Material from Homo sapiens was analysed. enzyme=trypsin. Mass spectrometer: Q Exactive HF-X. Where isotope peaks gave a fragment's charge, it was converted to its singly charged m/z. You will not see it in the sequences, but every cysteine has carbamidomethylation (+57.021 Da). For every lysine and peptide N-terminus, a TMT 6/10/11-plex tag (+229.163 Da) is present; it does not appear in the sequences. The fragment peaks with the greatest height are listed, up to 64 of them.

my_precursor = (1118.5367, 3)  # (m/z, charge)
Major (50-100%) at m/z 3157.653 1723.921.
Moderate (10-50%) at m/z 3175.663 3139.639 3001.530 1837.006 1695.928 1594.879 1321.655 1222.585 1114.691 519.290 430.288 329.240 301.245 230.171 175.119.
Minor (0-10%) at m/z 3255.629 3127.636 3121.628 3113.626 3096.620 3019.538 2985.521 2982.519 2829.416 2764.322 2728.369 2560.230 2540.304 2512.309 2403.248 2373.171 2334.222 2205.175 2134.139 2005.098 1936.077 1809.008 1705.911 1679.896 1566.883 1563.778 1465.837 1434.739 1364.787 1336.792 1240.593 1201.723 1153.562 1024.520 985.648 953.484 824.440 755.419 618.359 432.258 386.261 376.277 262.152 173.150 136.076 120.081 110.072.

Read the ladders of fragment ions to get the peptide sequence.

Taking the precursor at m/z 1118.5367 with its charge of 3+, we get a neutral mass of 3352.588 Da.

From a start of water plus a proton (19.018), the y ions read from the C-terminal end:
y1 175.119: +156.101 = R
y2 262.152: +87.033 = S
y4 432.258: +170.106 = possibly A + V, or G + L/I (order not shown)
y5 519.290: +87.032 = S
y6 618.359: +99.069 = V
y7 755.419: +137.060 = H
From the last y ion to the whole peptide (MH+): 2598.18 = a gap (residues unknown)

The b series is read from the N-terminus and starts from a proton (1.007):
b1 329.240: +328.233 = V with the terminal +229.16
b2 430.288: +101.048 = T
b ion 985.648: +555.360 = a gap (residues unknown)
b ion 1114.691: +129.043 = E
b ion 1201.723: +87.032 = S
b ion 1364.787: +163.064 = Y
b ion 1465.837: +101.050 = T
b ion 1594.879: +129.042 = E
b ion 1723.921: +129.042 = E
b ion 1837.006: +113.085 = L/I
b ion 1936.077: +99.071 = V

The complement of y 755.419 lies 663.11 from b 1936.077: a gap (residues unknown)

So far the sequence reads VT(555.360 Da)ESYTEELV(663.11 Da)HVS(170.106 Da)SR, with masses in place of the unread parts. Read L as L or I.

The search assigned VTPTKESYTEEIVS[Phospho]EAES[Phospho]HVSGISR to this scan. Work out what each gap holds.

555.360: PTK[TMT6plex], 555.358 by calculation
663.11: S[Phospho]EAES[Phospho], 663.119 by calculation
170.106: GI, 170.106 by calculation
Total: 3352.588 Da calculated, 3352.588 Da from the precursor.

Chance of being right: 99%
Peaks accounted for:
175.119 → y1 +R
262.152 → y2 +S
432.258 → y4 +GI
519.290 → y5 +S
618.359 → y6 +V
755.419 → y7 +H
329.240 → b1 +V
430.288 → b2 +T
985.648 → b5 +PTK
1114.691 → b6 +E
1201.723 → b7 +S
1364.787 → b8 +Y
1465.837 → b9 +T
1594.879 → b10 +E
1723.921 → b11 +E
1837.006 → b12 +I
1936.077 → b13 +V
824.440 → y8-98
953.484 → y9-98
1024.520 → y10-98
1153.562 → y11-98
1705.911 → b11-18
2005.098 → b14-98
2134.139 → b15-98
2205.175 → b16-98
2334.222 → b17-98
301.245 → a1
1336.792 → a8
1566.883 → a10
1695.928 → a11
1809.008 → a12
110.072 → immonium H
136.076 → immonium Y
230.171 → whole tag